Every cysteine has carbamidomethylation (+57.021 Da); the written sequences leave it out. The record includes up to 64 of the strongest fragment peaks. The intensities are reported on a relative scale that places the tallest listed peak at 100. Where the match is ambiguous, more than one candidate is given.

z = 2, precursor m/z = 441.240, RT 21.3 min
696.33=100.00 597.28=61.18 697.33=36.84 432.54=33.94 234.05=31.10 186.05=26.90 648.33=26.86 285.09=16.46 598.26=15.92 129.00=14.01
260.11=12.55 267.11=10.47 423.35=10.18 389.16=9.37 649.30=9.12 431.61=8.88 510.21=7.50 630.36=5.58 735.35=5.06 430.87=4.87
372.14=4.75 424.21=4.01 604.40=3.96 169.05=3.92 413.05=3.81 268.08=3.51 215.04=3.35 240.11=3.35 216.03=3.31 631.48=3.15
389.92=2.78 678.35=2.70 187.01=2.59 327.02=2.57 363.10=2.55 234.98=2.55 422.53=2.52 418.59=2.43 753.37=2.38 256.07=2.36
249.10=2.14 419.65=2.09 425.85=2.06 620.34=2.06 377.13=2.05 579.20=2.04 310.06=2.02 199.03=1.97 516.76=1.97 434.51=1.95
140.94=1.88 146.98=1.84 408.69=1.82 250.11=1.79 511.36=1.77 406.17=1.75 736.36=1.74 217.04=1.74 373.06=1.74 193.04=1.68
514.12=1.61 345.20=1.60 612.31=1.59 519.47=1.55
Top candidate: GKVSFESK
Est. probability: 0.99
Theoretical neutral mass: 880.4654 Da | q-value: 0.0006 | Protein match: Glutamate--tRNA ligase (gltX, A0A7V9Z9Y7) | Residues: 174-181 | Species: Thermaerobacillus caldiproteolyticus | Observed mass: 880.465 Da
Labelled peaks:
696.33=100.00[y6] 597.28=61.18[y5] 697.33=36.84[y6 iso1] 432.54=33.94[precursor-18^2] 234.05=31.10[y2] 186.05=26.90[b2] 648.33=26.86[b6] 285.09=16.46[b3] 598.26=15.92[y5 iso1] 129.00=14.01[y1-18]
260.11=12.55[b5^2] 267.11=10.47[b3-18] 423.35=10.18[unassigned] 389.16=9.37[unassigned] 649.30=9.12[b6 iso1] 431.61=8.88[unassigned] 510.21=7.50[y4] 630.36=5.58[b6-18] 735.35=5.06[b7] 430.87=4.87[unassigned]
372.14=4.75[b4] 424.21=4.01[unassigned] 604.40=3.96[unassigned] 169.05=3.92[b2-17] 413.05=3.81[unassigned] 268.08=3.51[unassigned] 215.04=3.35[unassigned] 240.11=3.35[unassigned] 216.03=3.31[unassigned] 631.48=3.15[unassigned]
389.92=2.78[unassigned] 678.35=2.70[y6-18] 187.01=2.59[unassigned] 327.02=2.57[unassigned] 363.10=2.55[y3] 234.98=2.55[unassigned] 422.53=2.52[unassigned] 418.59=2.43[unassigned] 753.37=2.38[unassigned] 256.07=2.36[unassigned]
249.10=2.14[unassigned] 419.65=2.09[unassigned] 425.85=2.06[unassigned] 620.34=2.06[a6] 377.13=2.05[unassigned] 579.20=2.04[y5-18] 310.06=2.02[unassigned] 199.03=1.97[unassigned] 516.76=1.97[unassigned] 434.51=1.95[unassigned]
140.94=1.88[unassigned] 146.98=1.84[unassigned] 408.69=1.82[unassigned] 250.11=1.79[unassigned] 511.36=1.77[y4 iso1] 406.17=1.75[unassigned] 736.36=1.74[b7 iso1] 217.04=1.74[unassigned] 373.06=1.74[b4 iso1] 193.04=1.68[unassigned]
514.12=1.61[unassigned] 345.20=1.60[unassigned] 612.31=1.59[unassigned] 519.47=1.55[unassigned]

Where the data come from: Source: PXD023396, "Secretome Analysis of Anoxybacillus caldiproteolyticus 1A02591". The sample analysed here came from Thermaerobacillus caldiproteolyticus. Sample conditions: strain: 1A02591; material: culture supernatant (secretome); medium: casein medium (0.3% casein, 0.2% yeast extract, artificial seawater, pH 7.5); time: 12 h growth at 55°C; extract: TCA/acetone precipitated proteins, trypsin digest; genome: JAEILW000000000. Digested with trypsin. These are CID spectra acquired on LTQ Orbitrap Elite. Fragments were measured at unit resolution, so match them within 0.5 m/z.